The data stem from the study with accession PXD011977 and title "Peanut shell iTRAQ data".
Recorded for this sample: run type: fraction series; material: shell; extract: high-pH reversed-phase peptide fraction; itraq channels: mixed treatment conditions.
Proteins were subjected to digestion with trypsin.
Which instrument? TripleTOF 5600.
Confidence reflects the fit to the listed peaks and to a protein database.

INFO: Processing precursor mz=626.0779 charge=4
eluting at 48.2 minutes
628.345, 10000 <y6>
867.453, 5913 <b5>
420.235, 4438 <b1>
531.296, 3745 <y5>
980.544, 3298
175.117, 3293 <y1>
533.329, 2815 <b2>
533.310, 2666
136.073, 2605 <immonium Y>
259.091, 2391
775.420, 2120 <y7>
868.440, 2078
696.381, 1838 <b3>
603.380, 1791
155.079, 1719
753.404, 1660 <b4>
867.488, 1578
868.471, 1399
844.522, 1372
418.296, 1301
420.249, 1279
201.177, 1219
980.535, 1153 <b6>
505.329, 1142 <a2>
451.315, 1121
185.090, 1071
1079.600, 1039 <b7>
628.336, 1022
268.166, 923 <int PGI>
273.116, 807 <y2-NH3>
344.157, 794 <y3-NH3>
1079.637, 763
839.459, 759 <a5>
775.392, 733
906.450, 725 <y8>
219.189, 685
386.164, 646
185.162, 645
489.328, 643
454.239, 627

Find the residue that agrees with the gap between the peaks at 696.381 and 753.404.
The distance between the peaks is 57.023, which fits the residue mass of glycine (G), 57.021.

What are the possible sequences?
(+304.21)-DLYGNIVLSGGTTMFPGIADR
ID confidence: 0.99
Next best: n/a

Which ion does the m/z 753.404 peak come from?
The m/z 753.404 peak is b4, meaning the first 4 residues (DLYG), charge 1+.

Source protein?
Actin (Ahy_B09g095736, A0A444XH54), residues 294 to 314; it is shared, with other genes numbering 6.